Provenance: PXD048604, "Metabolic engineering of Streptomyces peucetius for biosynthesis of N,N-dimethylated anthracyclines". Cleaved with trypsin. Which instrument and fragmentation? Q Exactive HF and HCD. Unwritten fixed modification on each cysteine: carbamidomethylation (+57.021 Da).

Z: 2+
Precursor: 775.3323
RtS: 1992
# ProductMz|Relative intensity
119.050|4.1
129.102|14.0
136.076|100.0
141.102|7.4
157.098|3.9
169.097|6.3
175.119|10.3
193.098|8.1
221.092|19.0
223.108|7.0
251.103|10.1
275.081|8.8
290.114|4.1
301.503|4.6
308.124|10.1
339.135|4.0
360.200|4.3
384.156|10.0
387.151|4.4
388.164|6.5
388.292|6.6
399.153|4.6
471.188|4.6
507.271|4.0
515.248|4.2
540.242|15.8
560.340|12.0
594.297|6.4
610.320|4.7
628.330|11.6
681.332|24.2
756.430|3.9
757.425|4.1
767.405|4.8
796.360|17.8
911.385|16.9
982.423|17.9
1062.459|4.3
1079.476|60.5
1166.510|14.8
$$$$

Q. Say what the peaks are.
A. 175.12 -> y1 +R; 360.20 -> y3 +AN; 507.27 -> y4 +F; 594.30 -> y5 +S; 681.33 -> y6 +S; 796.36 -> y7 +D; 911.39 -> y8 +D; 982.42 -> y9 +A; 1079.48 -> y10 +P; 540.24 -> y10++; 1166.51 -> y11 +S; 221.09 -> b2 +YG; 384.16 -> b3 +Y; 471.19 -> b4 +S; 1062.46 -> y10-NH3; 193.10 -> a2; 141.10 -> int(PA-CO); 169.10 -> int(PA); 223.11 -> int(YS-CO); 251.10 -> int(YS); 290.11 -> int(GYS-H2O); 308.12 -> int(GYS); 399.15 -> int(PADD); 136.08 -> imm. Y

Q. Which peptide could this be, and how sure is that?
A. {"YGYSPADDSSFANR": 0.99}

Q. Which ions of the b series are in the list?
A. b2, b3 and b4.

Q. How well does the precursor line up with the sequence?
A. The theoretical m/z is 775.3313, which gives an error of +1.3 ppm.